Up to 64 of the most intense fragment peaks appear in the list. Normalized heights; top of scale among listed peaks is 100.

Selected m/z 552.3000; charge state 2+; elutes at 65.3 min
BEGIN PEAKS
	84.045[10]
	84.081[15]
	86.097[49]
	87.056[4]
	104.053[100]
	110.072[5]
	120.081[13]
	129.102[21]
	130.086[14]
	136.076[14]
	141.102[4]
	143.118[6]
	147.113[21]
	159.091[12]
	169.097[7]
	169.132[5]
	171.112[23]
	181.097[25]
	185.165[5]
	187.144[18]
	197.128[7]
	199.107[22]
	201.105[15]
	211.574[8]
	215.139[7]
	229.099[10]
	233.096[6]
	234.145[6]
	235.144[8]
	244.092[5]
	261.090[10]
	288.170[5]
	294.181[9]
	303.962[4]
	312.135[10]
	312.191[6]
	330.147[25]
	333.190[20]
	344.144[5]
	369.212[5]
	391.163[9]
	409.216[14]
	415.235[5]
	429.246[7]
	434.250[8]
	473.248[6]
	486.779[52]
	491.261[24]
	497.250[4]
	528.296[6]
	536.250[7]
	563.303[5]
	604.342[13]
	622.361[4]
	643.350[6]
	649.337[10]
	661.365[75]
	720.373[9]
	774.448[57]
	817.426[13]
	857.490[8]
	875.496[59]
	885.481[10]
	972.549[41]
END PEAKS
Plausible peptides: {"MPTLGLGTWK": "99%"}
Elemental formula: C51H82N12O13S | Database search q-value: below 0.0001 | Protein match: Aldo-keto reductase family 1 member B1 (Akr1b1, P45376) | Species: Mus musculus | Measured neutral mass: 1102.585 Da | Order not fixed by the main ion series: G7-T8
Ions assigned: 84.081 is K-NH3 immonium | 86.097 is L/I immonium | 104.053 is M immonium | 129.102 is y1-H2O | 130.086 is y1-NH3 | 143.118 is internal LG-CO | 147.113 is y1 | 159.091 is W immonium | 171.112 is internal LG | 181.097 is internal PT-H2O | 187.144 is internal TL-CO | 197.128 is internal TL-H2O | 199.107 is internal PT | 201.105 is a2 | 215.139 is internal TL | 229.099 is b2 | 294.181 is internal PTL-H2O | 312.135 is b3-H2O | 312.191 is internal PTL | 330.147 is b3 | 333.190 is y2 | 369.212 is internal PTLG | 429.246 is y8-H2O 2+ | 473.248 is y4-H2O | 486.779 is y9 2+ | 491.261 is y4 | 604.342 is y5 | 643.350 is y6-H2O | 661.365 is y6 | 774.448 is y7 | 857.490 is y8-H2O | 875.496 is y8 | 972.549 is y9

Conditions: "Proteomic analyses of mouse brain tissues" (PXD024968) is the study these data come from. The material is from Mus musculus. Protease: trypsin. Fragmentation by HCD; spectra measured on Q Exactive HF.